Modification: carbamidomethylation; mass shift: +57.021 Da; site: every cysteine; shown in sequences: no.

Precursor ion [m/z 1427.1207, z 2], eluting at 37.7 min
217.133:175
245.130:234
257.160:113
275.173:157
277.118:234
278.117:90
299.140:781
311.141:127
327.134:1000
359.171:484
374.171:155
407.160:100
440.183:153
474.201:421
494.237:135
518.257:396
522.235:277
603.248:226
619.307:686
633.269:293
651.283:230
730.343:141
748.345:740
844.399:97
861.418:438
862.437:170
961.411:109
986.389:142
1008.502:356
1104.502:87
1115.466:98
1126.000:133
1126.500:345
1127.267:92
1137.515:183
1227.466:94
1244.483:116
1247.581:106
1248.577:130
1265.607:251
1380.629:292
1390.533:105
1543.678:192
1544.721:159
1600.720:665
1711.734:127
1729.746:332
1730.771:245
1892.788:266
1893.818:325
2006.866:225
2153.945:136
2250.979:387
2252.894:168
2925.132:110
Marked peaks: internal PF-28 at 217.133; internal PF at 245.130; y_2-18 at 257.160; y_2 at 275.173; internal FE at 277.118; a_2 at 299.140; internal YF at 311.141; b_2 at 327.134; internal PFN at 359.171; internal FEP at 374.171; internal YFE at 440.183; b_3 at 474.201; y_4 at 518.257; internal PFNY at 522.235; b_4 at 603.248; y_5 at 619.307; internal PFNYE at 651.283; y_6-18 at 730.343; y_6 at 748.345; y_7-17 at 844.399; y_7 at 861.418; b_7 at 961.411; y_8 at 1008.502; y_18(2+) at 1126.000; y_18(2+) 13C at 1126.500; y_10-18 at 1247.581; y_10-17 at 1248.577; y_10 at 1265.607; y_11 at 1380.629; y_12 at 1543.678; y_13 at 1600.720; y_14-18 at 1711.734; y_14 at 1729.746; y_15 at 1892.788; y_16 at 2006.866; y_17 at 2153.945; y_18 at 2250.979
Ranked matches:
1. YYFEPFNYEGYDQEFIETNEQK - 99%
Modified residues: none; Molecular formula: C133H173N27O44; Cleavages seen: 17 of 21; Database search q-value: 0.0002; Measured neutral mass: 2852.227 Da; Stretches of unproven order: Q13-E14, N19-E20, Q21-K22

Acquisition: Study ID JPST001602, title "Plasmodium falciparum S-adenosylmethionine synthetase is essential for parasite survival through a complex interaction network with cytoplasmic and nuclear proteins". The sample: organism: Plasmodium falciparum; strain: NF54; extract: streptavidin pull-down of biotinylated proteins; method: nanoLC-MS/MS Orbitrap Exploris 480 DDA positive mode. The proteins were cleaved with trypsin. Fragmentation = HCD.